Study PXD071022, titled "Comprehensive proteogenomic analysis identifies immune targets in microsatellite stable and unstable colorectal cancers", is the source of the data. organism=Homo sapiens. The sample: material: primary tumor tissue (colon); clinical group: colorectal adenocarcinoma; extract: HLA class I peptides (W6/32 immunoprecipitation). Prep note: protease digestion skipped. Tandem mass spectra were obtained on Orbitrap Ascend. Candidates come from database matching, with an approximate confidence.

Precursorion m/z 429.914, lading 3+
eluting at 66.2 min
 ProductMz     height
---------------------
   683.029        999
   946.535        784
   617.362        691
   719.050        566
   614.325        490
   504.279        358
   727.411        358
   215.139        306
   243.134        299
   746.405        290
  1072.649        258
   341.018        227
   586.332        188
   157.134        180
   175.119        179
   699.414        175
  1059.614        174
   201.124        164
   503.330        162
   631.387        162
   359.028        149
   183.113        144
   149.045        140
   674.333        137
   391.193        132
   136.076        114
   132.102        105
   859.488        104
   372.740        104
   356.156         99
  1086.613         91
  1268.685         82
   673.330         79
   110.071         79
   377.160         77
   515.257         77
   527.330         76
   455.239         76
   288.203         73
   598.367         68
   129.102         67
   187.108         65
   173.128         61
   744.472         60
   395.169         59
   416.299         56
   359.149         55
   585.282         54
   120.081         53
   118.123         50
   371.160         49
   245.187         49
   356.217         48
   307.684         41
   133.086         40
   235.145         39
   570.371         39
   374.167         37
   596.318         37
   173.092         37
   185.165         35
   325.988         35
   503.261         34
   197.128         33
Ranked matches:
- EVISDLQSKLR (confidence 0.99)
PTMs: none; Chemical formula: C55H98N16O19; Theoretical neutral mass: 1286.7194 Da; Protein's organism: Homo sapiens
What each peak is: y1 175.119; a2 201.124; y2 288.203; y5-NH3^2 307.684; y6^2 372.740; y3 416.299; y4 503.330; y5 631.387; y6 744.472; y8 946.535; y9 1059.614